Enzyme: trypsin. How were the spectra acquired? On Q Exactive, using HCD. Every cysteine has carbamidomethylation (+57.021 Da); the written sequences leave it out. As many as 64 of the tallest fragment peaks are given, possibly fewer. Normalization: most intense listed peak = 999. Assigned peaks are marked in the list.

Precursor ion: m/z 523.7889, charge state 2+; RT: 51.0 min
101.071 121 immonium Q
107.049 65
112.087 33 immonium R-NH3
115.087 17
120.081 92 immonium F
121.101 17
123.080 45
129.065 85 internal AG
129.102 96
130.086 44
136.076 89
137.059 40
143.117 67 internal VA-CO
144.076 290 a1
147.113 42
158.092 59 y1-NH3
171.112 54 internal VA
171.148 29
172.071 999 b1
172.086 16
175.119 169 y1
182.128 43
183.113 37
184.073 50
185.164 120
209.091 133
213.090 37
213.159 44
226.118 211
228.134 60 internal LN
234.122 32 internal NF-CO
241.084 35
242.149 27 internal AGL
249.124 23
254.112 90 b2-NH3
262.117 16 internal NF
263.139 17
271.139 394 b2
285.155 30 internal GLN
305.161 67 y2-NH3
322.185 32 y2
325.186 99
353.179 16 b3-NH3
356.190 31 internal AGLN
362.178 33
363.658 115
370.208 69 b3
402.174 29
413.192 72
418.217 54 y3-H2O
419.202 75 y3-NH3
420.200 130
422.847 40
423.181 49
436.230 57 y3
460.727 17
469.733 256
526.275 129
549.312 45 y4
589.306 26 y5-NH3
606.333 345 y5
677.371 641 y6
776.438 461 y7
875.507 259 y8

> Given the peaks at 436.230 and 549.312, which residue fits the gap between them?
gap=113.082; residue=leucine or isoleucine (L/I); residue mass=113.084

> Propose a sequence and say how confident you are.
(+43.01)-QVVAGLNFR [strong]

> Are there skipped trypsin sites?
No missed sites.

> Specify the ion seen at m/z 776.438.
The identity of the m/z 776.438 peak is y7: the last 7 residues (VAGLNFR), charge 1+.